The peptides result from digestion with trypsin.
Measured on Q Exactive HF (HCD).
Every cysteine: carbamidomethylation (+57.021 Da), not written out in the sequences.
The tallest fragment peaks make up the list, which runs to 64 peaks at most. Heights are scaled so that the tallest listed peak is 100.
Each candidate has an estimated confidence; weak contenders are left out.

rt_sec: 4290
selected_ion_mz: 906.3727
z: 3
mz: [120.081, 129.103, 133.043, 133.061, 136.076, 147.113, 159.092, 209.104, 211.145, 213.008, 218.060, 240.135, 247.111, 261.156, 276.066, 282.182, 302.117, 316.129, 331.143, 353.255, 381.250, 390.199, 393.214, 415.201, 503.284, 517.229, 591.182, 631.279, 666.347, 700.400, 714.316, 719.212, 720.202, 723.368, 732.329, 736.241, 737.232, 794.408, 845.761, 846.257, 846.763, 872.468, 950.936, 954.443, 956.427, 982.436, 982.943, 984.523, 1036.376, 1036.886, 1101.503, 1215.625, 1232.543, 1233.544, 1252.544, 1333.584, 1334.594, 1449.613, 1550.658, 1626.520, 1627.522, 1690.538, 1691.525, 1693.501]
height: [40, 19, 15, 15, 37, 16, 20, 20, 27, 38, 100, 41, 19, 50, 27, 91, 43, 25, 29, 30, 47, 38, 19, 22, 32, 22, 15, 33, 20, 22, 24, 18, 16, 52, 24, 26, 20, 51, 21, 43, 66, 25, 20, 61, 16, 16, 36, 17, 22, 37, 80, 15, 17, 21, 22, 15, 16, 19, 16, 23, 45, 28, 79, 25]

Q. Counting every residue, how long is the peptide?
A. The peptide is 24 residues long.

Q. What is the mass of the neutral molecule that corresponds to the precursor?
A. It is 2716.096 Da, since (m/z − 1.00728) × 3 gives that value.

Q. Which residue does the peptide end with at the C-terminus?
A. Residue: lysine (K).

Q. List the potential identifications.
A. DCNNSYPGM(+15.99)ITDTMFCAGYLEGGK, probability 0.95

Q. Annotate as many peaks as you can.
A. 147.113 -> y1+, 261.156 -> y3+, 390.199 -> y4+, 503.284 -> y5+, 666.347 -> y6+, 723.368 -> y7+, 794.408 -> y8+, 954.443 -> y9+, 1101.503 -> y10+, 1232.543 -> y11+, 1333.584 -> y12+, 982.436 -> y18++, 276.066 -> b2+, 591.182 -> b5+, 129.103 -> y1-H2O+, 736.241 -> b6-H2O+, 302.117 -> int(PGM(+15.99)), 316.129 -> int(NNS), 415.201 -> int(PGM(+15.99)I), 631.279 -> int(PGM(+15.99)ITD), 120.081 -> imm. F, 133.043 -> imm. C(cam), 136.076 -> imm. Y, 982.943 -> y18++ iso1, 1233.544 -> y11+ iso1, 1334.594 -> y12+ iso1

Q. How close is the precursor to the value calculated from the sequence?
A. theoretical_mz=906.3711; error=+1.8 ppm.